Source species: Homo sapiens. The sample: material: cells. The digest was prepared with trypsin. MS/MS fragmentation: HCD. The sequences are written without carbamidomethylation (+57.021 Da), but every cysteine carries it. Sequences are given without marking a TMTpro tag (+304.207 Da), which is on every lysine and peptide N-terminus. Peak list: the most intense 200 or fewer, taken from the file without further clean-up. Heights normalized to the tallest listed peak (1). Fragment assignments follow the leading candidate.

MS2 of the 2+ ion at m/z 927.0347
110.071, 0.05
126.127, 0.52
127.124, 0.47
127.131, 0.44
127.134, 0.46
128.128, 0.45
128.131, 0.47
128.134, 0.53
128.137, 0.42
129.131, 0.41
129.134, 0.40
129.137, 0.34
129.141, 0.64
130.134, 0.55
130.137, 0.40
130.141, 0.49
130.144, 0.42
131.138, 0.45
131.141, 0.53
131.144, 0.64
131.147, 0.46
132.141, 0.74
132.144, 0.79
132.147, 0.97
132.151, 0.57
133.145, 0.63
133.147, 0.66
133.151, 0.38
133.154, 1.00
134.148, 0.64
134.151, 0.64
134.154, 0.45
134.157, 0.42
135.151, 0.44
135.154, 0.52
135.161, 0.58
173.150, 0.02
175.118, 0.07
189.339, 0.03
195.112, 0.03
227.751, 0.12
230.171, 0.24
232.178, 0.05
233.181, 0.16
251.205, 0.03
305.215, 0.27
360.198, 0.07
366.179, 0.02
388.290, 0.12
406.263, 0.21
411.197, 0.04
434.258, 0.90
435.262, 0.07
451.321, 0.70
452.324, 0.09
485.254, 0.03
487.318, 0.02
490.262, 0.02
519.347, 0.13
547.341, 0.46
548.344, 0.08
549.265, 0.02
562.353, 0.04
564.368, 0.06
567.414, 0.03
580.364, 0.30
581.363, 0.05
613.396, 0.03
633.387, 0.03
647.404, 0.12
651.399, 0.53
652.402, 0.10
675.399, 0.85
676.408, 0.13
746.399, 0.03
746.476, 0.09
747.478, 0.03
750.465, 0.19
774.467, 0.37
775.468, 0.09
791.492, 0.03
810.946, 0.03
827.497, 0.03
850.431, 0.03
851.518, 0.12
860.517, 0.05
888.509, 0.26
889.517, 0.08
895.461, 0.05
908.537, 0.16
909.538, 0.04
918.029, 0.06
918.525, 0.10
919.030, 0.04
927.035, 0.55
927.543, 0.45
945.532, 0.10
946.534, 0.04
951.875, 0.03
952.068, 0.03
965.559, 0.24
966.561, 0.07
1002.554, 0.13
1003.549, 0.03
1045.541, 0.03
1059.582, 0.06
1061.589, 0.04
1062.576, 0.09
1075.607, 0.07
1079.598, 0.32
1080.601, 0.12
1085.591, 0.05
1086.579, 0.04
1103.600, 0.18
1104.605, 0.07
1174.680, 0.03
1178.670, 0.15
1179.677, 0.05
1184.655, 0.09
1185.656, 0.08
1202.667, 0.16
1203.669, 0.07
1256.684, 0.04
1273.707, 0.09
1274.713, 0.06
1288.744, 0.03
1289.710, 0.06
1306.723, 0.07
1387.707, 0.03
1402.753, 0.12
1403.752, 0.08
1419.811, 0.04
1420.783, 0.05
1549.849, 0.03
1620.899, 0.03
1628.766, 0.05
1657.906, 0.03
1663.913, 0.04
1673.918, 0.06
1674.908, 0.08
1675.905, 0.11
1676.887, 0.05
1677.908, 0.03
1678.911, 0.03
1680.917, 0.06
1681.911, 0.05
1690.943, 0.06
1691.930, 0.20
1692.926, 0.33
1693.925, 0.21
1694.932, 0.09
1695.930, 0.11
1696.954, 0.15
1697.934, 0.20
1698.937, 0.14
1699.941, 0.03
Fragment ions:
451.321 y1
580.364 y2
651.399 y3
750.465 y4
851.518 y5
908.537 y6
965.559 y7
1079.598 y8
1178.670 y9
1306.723 y10
1419.811 y11
434.258 b1
547.341 b2
675.399 b3
774.467 b4
888.509 b5
945.532 b6
1002.554 b7
1103.600 b8
1202.667 b9
1273.707 b10
1402.753 b11
562.353 y2-H2O
633.387 y3-H2O
1061.589 y8-H2O
1062.576 y8-NH3
1289.710 y10-NH3
1085.591 b8-H2O
1086.579 b8-NH3
1184.655 b9-H2O
1256.684 b10-NH3
406.263 a1
519.347 a2
647.404 a3
746.476 a4
860.517 a5
1075.607 a8
1174.680 a9
918.029 prec-H2O^2
918.525 prec-NH3^2
927.035 prec^2
305.215 whole tag
126.127 tag reporter
127.124 tag reporter
127.131 tag reporter
127.134 tag reporter
128.128 tag reporter
128.131 tag reporter
128.134 tag reporter
128.137 tag reporter
129.131 tag reporter
129.134 tag reporter
129.137 tag reporter
129.141 tag reporter
130.134 tag reporter
130.137 tag reporter
130.141 tag reporter
130.144 tag reporter
131.138 tag reporter
131.141 tag reporter
131.144 tag reporter
131.147 tag reporter
132.141 tag reporter
132.144 tag reporter
132.147 tag reporter
132.151 tag reporter
133.145 tag reporter
133.147 tag reporter
133.151 tag reporter
133.154 tag reporter
134.148 tag reporter
134.151 tag reporter
134.154 tag reporter
134.157 tag reporter
135.151 tag reporter
135.154 tag reporter
135.161 tag reporter
435.262 b1 isotope
452.324 y1 isotope
548.344 b2 isotope
581.363 y2 isotope
652.402 y3 isotope
676.408 b3 isotope
747.478 a4 isotope
775.468 b4 isotope
889.517 b5 isotope
909.538 y6 isotope
919.030 prec-NH3^2 isotope
927.543 prec^2 isotope
946.534 b6 isotope
966.561 y7 isotope
1003.549 b7 isotope
1080.601 y8 isotope
1104.605 b8 isotope
1179.677 y9 isotope
1185.656 b9-H2O isotope
1203.669 b9 isotope
1274.713 b10 isotope
1403.752 b11 isotope
Top hit: EIQVNGGTVAEK
Estimated confidence: secure, 99%
Next best: nothing close
PTMs: only the fixed ones
Formula: C68[13C]14H139N17[15N]4O26
Calculated mass: 1852.0551 Da
Mass error: -0.1 ppm
Share of listed intensity explained: 88%
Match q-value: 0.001
Source protein: Large ribosomal subunit protein uL3 (RPL3, P39023)
Precursor neutral mass: 1852.055 Da
Termini: one end was not made by the enzyme